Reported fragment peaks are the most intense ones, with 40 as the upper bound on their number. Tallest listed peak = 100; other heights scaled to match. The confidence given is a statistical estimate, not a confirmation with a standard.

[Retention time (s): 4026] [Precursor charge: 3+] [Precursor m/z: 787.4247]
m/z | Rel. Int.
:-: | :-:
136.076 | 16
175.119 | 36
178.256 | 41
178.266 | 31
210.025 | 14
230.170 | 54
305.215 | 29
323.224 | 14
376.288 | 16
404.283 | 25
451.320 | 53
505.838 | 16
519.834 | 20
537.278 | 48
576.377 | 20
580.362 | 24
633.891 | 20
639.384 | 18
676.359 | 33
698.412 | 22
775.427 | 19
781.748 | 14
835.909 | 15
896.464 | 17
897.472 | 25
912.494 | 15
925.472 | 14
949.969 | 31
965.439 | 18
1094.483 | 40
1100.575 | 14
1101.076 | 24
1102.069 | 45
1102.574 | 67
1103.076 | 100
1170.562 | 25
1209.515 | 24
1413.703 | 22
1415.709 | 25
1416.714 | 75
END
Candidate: [TMTpro]-MK[TMTpro]GLIDEANQDFTNR
Confidence: 0.90
PTMs: a TMTpro tag on the N-terminus and a TMTpro tag on K2 | Monoisotopic mass: 2359.2451 Da | Intensity explained: 26% | Bonds covered: 6 of 14 | Source protein: Fibrinogen alpha chain (Fga, E9PV24) | Organism: Mus musculus | Neutral mass: 2359.252 Da | Order not shown by the fragments: M1-L4, A8-D11, F12-N14
Annotation: [(175.12, "y1"), (537.28, "y4"), (965.44, "y8"), (1094.48, "y9"), (1209.52, "y10"), (519.83, "b4++"), (576.38, "b5++"), (633.89, "b6++"), (698.41, "b7++"), (912.49, "b11++"), (781.75, "precursor-NH3+++"), (305.22, "whole tag")]

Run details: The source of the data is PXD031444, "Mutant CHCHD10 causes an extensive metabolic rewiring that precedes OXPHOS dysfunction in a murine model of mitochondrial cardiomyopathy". Biological source: Mus musculus. Sample conditions: material: heart. Protease for the digest: trypsin. Mass spectrometer: Orbitrap Fusion Lumos. Fragmentation method: HCD.